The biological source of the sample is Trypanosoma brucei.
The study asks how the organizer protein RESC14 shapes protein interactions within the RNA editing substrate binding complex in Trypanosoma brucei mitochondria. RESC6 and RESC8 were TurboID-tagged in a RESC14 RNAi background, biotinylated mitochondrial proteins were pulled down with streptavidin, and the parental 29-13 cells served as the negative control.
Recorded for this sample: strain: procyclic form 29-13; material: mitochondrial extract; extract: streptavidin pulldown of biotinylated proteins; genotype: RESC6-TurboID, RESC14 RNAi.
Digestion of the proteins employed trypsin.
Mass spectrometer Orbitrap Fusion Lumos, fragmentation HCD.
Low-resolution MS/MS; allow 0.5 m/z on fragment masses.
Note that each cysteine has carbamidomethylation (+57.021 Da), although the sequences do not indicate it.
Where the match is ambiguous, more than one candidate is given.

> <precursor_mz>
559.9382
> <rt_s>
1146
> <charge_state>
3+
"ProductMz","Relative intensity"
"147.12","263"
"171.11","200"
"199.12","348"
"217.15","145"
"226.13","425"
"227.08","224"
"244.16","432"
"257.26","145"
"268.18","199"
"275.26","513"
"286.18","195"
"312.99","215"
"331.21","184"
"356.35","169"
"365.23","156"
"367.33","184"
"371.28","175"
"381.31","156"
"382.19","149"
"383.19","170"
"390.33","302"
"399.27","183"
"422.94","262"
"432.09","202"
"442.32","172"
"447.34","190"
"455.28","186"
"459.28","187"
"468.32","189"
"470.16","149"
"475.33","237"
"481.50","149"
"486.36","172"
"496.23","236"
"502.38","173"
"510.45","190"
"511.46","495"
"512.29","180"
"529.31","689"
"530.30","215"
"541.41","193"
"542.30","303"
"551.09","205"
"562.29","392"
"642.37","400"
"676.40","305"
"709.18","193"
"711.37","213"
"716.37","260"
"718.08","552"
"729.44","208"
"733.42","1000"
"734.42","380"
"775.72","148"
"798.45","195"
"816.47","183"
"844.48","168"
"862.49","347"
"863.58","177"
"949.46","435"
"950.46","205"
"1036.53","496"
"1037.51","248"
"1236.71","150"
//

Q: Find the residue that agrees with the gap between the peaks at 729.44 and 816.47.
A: The step is 87.03; serine (S) has residue mass 87.03 and matches it.

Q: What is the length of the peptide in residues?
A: Residues: 16.

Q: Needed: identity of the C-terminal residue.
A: It is lysine (K).

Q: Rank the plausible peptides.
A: KDPTSLSSEGNGDDKK
Match probability: 99%
Competing matches: none

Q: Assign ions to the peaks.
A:
y1	147.12
b3²⁺	171.11
b2-H2O	226.13
b2	244.16
y2-H2O	257.26
y2	275.26
b7²⁺	365.23
y7²⁺	367.33
y3	390.33
y8²⁺	432.09
b4	442.32
y9²⁺	475.33
b5	529.31
b5+i	530.30
y5	562.29
b6	642.37
y6	676.40
b7-H2O	711.37
y7-NH3	716.37
y14²⁺	718.08
b7	729.44
y7	733.42
y7+i	734.42
y15²⁺	775.72
b8-H2O	798.45
b8	816.47
y8	862.49
y8+i	863.58
y9	949.46
y9+i	950.46
y10	1036.53
y10+i	1037.51
y12	1236.71

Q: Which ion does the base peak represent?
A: m/z: 733.42 | Ion: y7 | Description: the last 7 residues (GNGDDKK), charge 1+

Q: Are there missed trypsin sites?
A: Total missed: 2 (after K1 and K15).